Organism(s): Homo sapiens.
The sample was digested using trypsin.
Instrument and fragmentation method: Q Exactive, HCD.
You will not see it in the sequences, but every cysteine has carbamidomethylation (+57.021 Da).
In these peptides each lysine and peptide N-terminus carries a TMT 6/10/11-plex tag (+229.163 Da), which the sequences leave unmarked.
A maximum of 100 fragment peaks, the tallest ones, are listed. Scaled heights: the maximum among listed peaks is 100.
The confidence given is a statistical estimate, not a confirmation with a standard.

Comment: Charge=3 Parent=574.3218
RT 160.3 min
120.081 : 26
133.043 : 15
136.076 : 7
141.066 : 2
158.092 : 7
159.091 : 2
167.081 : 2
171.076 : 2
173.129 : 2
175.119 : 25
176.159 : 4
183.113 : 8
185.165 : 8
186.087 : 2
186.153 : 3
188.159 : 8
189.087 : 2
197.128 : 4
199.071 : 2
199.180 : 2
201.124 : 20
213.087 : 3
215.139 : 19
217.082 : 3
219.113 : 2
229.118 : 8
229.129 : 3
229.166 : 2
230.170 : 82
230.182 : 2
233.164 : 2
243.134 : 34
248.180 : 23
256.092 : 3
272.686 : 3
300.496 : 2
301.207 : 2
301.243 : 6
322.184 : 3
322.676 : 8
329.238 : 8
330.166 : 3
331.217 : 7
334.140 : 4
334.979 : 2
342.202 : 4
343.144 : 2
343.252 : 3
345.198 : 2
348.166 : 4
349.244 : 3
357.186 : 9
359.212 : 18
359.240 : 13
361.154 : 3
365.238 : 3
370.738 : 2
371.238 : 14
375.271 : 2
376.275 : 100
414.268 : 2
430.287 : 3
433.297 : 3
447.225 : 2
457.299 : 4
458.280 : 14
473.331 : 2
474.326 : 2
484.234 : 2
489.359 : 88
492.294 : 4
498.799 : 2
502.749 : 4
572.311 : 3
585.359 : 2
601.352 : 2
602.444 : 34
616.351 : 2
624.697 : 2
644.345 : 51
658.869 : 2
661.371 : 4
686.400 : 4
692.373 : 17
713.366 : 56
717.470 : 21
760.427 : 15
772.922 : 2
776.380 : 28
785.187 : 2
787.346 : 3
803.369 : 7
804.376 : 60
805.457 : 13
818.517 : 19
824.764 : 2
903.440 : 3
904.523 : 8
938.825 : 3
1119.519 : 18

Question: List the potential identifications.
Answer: EVDACVTDLLK
Posterior probability: 0.99

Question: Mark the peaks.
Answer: 376.275 y1, 489.359 y2, 230.170 whole tag, 804.376 b5, 644.345 b4, 602.444 y3, 776.380 a5, 717.470 y4, 201.124 internal-VT, 818.517 y5, 1119.519 b8, 359.212 b1, 133.043 imm. C(cam), 458.280 b2, 359.240 y4++, 183.113 internal-VT-H2O, 229.118 internal-DL, 331.217 a1, 342.202 internal-DLL, 903.440 b6, 217.082 internal-TD, 430.287 a2, 361.154 internal-CVT, 330.166 internal-TDL, 173.129 internal-VT-CO, 616.351 a4, 343.144 internal-CVT-H2O, 189.087 internal-TD-CO, 199.071 internal-TD-H2O

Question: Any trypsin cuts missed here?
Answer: The peptide contains none.